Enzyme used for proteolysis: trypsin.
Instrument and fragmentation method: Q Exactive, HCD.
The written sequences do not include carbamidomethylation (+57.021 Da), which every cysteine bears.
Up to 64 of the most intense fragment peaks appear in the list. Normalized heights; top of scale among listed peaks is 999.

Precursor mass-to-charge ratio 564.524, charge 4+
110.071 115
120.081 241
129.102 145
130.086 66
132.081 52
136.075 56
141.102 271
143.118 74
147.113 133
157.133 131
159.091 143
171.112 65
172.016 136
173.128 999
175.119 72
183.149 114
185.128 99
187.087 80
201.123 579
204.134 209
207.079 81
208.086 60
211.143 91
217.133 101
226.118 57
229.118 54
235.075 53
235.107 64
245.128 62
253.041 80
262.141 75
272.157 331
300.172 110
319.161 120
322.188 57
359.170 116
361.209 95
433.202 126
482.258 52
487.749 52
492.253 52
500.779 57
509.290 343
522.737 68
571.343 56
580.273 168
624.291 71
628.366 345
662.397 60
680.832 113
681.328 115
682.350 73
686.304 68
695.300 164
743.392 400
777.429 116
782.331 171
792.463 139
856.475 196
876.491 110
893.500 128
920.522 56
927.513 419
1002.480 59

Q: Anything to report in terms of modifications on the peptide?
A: No, none.

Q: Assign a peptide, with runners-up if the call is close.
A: LWQATHQHPFNLSDFNDGK, very strong

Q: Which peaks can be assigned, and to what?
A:
110.071 → imm. H
120.081 → imm. F
129.102 → y1-H2O
130.086 → y1-NH3
147.113 → y1
159.091 → imm. W
204.134 → y2
300.172 → b2
319.161 → y3
359.170 → PFN internal
433.202 → y4
580.273 → y5
680.832 → b11++
681.328 → b11++ 13C
695.300 → y6
782.331 → y7
1002.480 → b8